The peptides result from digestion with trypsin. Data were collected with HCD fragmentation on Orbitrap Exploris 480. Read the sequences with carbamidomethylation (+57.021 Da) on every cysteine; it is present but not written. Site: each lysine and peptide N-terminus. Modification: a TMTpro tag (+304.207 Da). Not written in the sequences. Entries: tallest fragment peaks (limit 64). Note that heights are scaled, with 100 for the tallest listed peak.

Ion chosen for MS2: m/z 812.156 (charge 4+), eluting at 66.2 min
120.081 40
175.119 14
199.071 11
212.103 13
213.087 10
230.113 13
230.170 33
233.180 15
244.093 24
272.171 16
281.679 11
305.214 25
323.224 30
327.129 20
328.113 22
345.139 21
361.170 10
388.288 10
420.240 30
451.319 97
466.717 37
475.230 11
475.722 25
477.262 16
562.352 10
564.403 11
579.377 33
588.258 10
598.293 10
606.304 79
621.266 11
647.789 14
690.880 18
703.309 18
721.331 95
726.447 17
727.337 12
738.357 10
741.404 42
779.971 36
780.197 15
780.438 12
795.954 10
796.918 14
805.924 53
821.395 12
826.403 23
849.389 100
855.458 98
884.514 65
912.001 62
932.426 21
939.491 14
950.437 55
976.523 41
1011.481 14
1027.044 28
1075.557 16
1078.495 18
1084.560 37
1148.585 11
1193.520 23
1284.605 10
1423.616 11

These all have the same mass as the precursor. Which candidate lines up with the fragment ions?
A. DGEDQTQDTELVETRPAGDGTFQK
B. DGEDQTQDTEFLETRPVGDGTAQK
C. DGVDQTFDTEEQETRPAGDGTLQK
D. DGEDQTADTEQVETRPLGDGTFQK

A
Number of matched b and y ions: 23 for A, 16 for B, 4 for C and 11 for D.

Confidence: confident
What each peak is:
y1: 451.319
y2: 579.377
y3: 726.447
y5: 884.514
y10²⁺: 690.880
y11²⁺: 741.404
y12²⁺: 805.924
y13²⁺: 855.458
y14²⁺: 912.001
y15²⁺: 976.523
y16²⁺: 1027.044
y17²⁺: 1084.560
y18²⁺: 1148.585
b1: 420.240
b2: 477.262
b3: 606.304
b4: 721.331
b5: 849.389
b6: 950.437
b7: 1078.495
b8: 1193.520
b10: 1423.616
b15²⁺: 1011.481
y2-NH3: 562.352
y2-NH3²⁺: 281.679
y12-H2O²⁺: 796.918
y17-H2O²⁺: 1075.557
b6-H2O: 932.426
a5: 821.395
int QT-H2O: 212.103
int QT: 230.113
int DQ: 244.093
int DQT-H2O: 327.129
int DQT: 345.139
F immonium: 120.081
whole tag: 305.214